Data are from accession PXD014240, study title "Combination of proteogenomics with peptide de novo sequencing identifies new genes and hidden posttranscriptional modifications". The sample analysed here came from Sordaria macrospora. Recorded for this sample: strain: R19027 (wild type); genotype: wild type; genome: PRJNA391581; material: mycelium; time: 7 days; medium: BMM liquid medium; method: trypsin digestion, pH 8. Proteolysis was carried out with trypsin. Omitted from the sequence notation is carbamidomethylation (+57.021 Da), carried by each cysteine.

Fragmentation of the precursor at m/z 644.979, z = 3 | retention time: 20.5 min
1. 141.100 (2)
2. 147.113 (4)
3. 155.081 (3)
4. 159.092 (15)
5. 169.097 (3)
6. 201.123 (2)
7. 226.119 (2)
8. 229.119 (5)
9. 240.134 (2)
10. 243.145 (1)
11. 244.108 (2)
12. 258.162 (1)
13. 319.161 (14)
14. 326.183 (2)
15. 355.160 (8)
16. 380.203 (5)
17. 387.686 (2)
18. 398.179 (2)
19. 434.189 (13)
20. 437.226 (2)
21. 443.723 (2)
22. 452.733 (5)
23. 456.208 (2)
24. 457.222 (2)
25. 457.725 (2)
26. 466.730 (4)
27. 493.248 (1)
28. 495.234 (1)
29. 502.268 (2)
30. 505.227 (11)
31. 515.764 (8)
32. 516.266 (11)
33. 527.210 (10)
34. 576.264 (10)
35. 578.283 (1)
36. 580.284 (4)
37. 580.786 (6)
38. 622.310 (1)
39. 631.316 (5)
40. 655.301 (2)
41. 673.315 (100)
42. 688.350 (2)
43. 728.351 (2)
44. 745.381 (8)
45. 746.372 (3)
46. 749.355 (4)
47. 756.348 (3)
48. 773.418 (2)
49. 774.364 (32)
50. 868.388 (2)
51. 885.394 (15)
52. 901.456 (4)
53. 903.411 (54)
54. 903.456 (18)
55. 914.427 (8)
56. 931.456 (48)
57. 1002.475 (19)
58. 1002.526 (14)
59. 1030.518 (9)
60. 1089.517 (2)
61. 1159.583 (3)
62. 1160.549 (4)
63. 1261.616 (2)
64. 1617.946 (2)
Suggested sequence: KNHGPPGGWVETPAADGDK [high]
Monoisotopic mass: 1931.9126 Da | Share of listed intensity explained: 88% | Organism: Sordaria macrospora | Neutral mass: 1931.915 Da | Residues whose order the peaks leave open: K1-N2, P5-G7, G17-D18
Peak assignments: {"y1": 147.113, "int. GP": 155.081, "immonium W": 159.092, "int. PA": 169.097, "int. VE-CO": 201.123, "b2-NH3": 226.119, "int. VE": 229.119, "int. PAA": 240.134, "b2": 243.145, "y5-H2O++": 244.108, "y3": 319.161, "int. PAAD": 355.160, "b3": 380.203, "y8++": 387.686, "int. PGGW": 398.179, "y4": 434.189, "b4": 437.226, "b9-H2O++": 457.222, "int. PPGGW": 495.234, "y5": 505.227, "b10++": 515.764, "b5-H2O": 516.266, "int. PAADGD": 527.210, "y6": 576.264, "b11++": 580.284, "y7-H2O": 655.301, "y7": 673.315, "b7": 688.350, "b8-NH3": 728.351, "b8": 745.381, "y8-H2O": 756.348, "y8": 774.364, "y9-H2O": 885.394, "y9": 903.411, "a9": 903.456, "b9-NH3": 914.427, "b9": 931.456, "y10": 1002.475, "a10": 1002.526, "b10": 1030.518}